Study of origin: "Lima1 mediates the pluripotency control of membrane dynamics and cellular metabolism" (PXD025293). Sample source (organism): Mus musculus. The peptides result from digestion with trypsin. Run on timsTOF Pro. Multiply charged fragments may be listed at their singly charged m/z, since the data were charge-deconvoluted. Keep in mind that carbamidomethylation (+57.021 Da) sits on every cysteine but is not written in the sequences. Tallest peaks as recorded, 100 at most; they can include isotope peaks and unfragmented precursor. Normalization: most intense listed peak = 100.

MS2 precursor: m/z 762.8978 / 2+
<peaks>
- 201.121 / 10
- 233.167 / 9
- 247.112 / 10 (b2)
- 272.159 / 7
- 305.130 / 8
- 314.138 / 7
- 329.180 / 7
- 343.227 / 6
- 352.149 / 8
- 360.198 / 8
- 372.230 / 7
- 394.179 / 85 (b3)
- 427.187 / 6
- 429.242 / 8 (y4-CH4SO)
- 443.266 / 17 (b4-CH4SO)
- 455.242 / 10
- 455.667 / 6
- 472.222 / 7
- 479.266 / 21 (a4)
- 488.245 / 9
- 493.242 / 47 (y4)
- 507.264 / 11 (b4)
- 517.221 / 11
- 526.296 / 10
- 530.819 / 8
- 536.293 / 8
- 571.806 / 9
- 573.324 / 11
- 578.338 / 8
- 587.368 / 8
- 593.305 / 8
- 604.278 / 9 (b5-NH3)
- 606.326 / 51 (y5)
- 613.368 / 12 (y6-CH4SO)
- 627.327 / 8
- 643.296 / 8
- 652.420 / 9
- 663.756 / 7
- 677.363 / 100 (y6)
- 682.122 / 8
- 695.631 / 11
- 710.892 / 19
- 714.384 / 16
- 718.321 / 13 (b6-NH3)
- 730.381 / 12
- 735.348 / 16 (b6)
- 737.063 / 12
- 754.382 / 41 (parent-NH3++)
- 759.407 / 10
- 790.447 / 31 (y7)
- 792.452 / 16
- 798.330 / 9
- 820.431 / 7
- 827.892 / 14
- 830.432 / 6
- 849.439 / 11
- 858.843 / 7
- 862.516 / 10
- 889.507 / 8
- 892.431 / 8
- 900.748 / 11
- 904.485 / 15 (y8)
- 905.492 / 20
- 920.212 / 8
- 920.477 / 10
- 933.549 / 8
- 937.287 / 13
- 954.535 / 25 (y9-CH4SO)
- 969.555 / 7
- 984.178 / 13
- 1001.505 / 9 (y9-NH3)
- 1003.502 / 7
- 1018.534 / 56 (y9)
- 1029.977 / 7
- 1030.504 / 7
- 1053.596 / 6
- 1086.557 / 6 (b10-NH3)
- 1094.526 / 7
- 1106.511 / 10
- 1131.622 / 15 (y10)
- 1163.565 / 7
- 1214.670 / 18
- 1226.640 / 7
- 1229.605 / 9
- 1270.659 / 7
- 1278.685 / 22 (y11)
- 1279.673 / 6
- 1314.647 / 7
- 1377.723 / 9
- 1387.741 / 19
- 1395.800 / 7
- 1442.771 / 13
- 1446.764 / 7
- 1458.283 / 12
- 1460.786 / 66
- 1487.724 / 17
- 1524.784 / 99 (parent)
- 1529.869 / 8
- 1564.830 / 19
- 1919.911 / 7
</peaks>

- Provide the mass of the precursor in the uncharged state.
  Neutral mass: 1523.781 Da; formula: (m/z − 1.00728) × 2.

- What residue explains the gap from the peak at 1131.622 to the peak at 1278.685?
  For a gap of 147.063, the match is phenylalanine (F), with residue mass 147.068.

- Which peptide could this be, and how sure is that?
  * M(ox)VFINNIALAQM(ox)K, probability 99%

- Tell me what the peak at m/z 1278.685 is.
  m/z 1278.685 represents y11, namely the last 11 residues (FINNIALAQMK), charge 1+.

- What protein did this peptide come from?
  Leucine-rich PPR motif-containing protein, mitochondrial (Lrpprc, Q6PB66), residues 1175 to 1187.

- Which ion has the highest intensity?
  m/z 677.363 is identified as y6, representing the last 6 residues (ALAQMK), charge 1+.